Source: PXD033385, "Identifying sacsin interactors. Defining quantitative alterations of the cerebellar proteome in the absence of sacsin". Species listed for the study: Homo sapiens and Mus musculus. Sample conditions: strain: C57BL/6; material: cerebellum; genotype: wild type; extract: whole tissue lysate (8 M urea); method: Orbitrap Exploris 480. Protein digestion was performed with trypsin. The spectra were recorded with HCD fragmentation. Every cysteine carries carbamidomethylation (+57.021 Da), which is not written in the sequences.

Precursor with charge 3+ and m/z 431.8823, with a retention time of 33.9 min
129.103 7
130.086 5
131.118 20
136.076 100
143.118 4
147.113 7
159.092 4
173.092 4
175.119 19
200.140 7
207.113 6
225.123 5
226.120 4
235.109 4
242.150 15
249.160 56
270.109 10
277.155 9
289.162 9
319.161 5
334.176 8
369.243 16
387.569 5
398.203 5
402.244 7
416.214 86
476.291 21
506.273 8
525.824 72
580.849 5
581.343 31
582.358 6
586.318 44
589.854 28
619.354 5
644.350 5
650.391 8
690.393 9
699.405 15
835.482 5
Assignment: YASWAANQINR, probability 99%
Mods: none
Formula: C57H84N18O17
Error: -0.9 ppm
Intensity explained: 22%
Cleavages seen: 5 of 10
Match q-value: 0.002
Protein: ER membrane protein complex subunit 2 (Emc2, Q9CRD2)
Organism: Mus musculus
Order not fixed by the main ion series: Y1-A2, S3-A6, N7-Q8
Peak labels: {"imm Y": 136.076, "imm W": 159.092, "y1": 175.119, "a2": 207.113, "b2": 235.109, "y2": 289.162, "y3": 402.244, "y5": 644.350}
Probably co-isolated: YLGIPGDK (2+, m/z 431.74): y1 147.113, b2 277.155, y3 319.161, b3 334.176, y4 416.214, y6 586.318, y7 699.405